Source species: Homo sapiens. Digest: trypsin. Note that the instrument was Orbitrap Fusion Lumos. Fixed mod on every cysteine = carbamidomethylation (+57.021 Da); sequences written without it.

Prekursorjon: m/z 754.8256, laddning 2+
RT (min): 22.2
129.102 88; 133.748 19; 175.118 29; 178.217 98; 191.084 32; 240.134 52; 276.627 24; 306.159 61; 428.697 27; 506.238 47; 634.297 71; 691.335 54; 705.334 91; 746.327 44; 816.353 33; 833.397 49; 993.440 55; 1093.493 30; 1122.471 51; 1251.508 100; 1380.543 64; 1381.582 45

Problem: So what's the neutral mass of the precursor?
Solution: Result 1507.637 Da; calc: (m/z − 1.00728) × 2.

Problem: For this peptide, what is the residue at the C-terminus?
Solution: R = arginine.

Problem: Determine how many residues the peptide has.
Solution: 13 residues in total.

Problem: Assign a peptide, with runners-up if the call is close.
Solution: KEEECQAGAAEMR
ID confidence: near certain, 99%
Lower-ranked matches: -

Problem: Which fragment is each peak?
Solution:
175.118,y1
306.159,y2
506.238,y4
634.297,y6
705.334,y7
833.397,y8
1122.471,y10
1251.508,y11
1380.543,y12
240.134,b2-H2O

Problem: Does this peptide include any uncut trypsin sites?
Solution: The missed-cleavage count is 1, with no cut after K1.